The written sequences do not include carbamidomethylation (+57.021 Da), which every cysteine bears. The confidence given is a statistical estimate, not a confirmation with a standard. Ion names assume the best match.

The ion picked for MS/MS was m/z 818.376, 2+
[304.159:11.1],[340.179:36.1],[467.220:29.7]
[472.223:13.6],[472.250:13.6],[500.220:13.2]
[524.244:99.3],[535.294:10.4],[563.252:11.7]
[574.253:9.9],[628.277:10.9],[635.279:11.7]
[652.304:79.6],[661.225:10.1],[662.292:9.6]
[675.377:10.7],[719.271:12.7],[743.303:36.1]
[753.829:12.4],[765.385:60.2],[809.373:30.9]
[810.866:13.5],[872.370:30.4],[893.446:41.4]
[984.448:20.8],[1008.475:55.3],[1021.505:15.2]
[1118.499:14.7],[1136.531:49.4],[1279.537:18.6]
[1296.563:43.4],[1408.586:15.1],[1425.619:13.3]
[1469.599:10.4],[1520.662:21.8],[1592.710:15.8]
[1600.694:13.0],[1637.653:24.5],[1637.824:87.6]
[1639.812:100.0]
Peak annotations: 304.159 [y2]; 467.220 [y3]; 524.244 [y4]; 652.304 [y5]; 765.385 [y6]; 893.446 [y7]; 1008.475 [y8]; 1136.531 [y9]; 1296.563 [y10]; 1425.619 [y11]; 500.220 [b4]; 628.277 [b5]; 743.303 [b6]; 984.448 [b8]; 635.279 [y5-NH3]; 1279.537 [y10-NH3]; 1408.586 [y11-NH3]; 472.223 [a4]; 809.373 [precursor-H2O++]
First choice: [Delta:H(2)C(2)]-LAECQDQLQGYER
Confidence in the match: 90%
Mods: an acetaldehyde adduct on the N-terminus | Theoretical neutral mass: 1634.7359 Da | Backbone bonds with an ion: 10 of 12 | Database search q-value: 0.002 | Observed mass: 1634.737 Da | Residues the ladder does not order: L1-A2, E12-R13

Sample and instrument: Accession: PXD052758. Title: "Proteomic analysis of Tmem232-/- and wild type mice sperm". The sample was obtained from Mus musculus. Sample conditions: material: sperm from caudal epididymis; time: 8 weeks old; multiplexed genotypes: Tmem232 knockout and wild type. Proteolytic enzyme: trypsin. Instrument: timsTOF Pro. Charge deconvolution was applied to those fragments whose charge was readable.